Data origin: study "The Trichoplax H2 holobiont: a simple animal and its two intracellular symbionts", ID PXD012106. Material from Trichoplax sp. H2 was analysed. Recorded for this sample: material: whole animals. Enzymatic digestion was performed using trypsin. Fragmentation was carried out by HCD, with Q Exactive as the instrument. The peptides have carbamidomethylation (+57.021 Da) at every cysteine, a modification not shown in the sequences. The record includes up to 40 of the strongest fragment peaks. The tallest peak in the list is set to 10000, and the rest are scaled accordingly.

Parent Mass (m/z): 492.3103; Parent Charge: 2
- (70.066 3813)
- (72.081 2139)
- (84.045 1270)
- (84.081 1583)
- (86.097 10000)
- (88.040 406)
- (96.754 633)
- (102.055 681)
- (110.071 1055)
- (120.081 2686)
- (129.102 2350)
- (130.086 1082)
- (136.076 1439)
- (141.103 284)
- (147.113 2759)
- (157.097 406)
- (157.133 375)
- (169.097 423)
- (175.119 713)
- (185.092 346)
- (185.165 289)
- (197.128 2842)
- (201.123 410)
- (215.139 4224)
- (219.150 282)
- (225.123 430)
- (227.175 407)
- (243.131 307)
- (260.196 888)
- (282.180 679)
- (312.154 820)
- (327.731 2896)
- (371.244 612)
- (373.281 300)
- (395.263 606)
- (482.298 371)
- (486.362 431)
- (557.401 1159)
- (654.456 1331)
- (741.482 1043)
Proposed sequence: EISPALLIK 99%
Mods: none | Molecular formula: C46H82N10O13 | Monoisotopic mass: 982.6063 Da | Backbone bonds with an ion: 7 of 8 | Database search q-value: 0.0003 | Source protein: Expressed protein (TRIADDRAFT_64370, B3SBU9) | Measured neutral mass: 982.606 Da
Matched peaks: {"y1 +K": 147.11, "y2 +I": 260.20, "y3 +L": 373.28, "y4 +L": 486.36, "y5 +A": 557.40, "y6 +P": 654.46, "y6²⁺": 327.73, "y7 +S": 741.48, "y7²⁺": 371.24, "b2 +EI": 243.13, "y1-H2O": 129.10, "y1-NH3": 130.09, "b2-H2O": 225.12, "b3-H2O": 312.15, "a1": 102.06, "a2": 215.14, "int. PA-CO": 141.10, "int. SP-CO": 157.10, "int. PA": 169.10, "int. SP": 185.09, "int. IS": 201.12, "int. LL": 227.18, "int. PAL": 282.18, "int. PALL": 395.26, "immonium P": 70.07, "immonium E-H2O": 84.05, "immonium K-NH3": 84.08, "immonium L/I": 86.10}